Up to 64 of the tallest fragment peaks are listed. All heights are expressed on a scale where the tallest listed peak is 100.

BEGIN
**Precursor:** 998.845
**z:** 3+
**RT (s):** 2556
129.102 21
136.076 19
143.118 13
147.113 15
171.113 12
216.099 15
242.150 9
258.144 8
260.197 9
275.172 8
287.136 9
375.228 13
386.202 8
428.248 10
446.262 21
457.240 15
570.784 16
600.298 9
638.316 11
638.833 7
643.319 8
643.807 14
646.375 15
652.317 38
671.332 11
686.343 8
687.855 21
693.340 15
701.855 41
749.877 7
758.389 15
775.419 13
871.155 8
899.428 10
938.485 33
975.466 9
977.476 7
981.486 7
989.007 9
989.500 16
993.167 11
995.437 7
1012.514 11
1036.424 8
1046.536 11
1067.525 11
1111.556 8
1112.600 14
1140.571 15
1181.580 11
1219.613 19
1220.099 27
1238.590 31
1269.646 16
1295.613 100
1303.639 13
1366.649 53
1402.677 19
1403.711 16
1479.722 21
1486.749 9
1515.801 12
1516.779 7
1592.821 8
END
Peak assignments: y(12) (1295.613); y(13) (1366.649); b(13)²⁺ (701.855); b(12)²⁺ (652.317); y(8) (938.485); y(11) (1238.590); y(1)-H2O (129.102); y(4) (446.262); y(14) (1479.722); b(13) (1402.677); immonium Y (136.076); b(11)²⁺ (570.784); b(11) (1140.571); b(13)-NH3²⁺ (693.340); y(1) (147.113); b(14)²⁺ (758.389); y(6) (646.375); b(12)-NH3²⁺ (643.807); y(7) (775.419); internal IG-CO (143.118); y(3) (375.228); b(12) (1303.639); b(14) (1515.801); internal IG (171.113); y(9) (1067.525); b(10) (1012.514); precursor-NH3³⁺ (993.167); b(7) (671.332); y(10) (1181.580); b(9) (899.428); b(4) (428.248); y(2) (260.197); b(6) (600.298); internal IQ (242.150); b(12)-H2O²⁺ (643.319); y(15) (1592.821); b(14)-NH3²⁺ (749.877)
Proposed peptide: ADKIGDANNIQYVILAGGNEYESIADIK
ID confidence: near certain, 99%
Formula: C131H208N34O46
Calculated monoisotopic mass: 2993.4982 Da
Intensity explained: 69%
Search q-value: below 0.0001
Species: Cellulophaga lytica
Observed mass: 2993.513 Da

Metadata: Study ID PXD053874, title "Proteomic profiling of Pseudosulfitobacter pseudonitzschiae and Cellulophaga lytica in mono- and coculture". The study's record names Cellulophaga lytica and Pseudosulfitobacter pseudonitzschiae. Recorded for this sample: material: cells from agar colonies; medium: RMAR agar (1.2% agar). Proteins were subjected to digestion with trypsin. Run on Orbitrap Exploris 480, fragmented with HCD.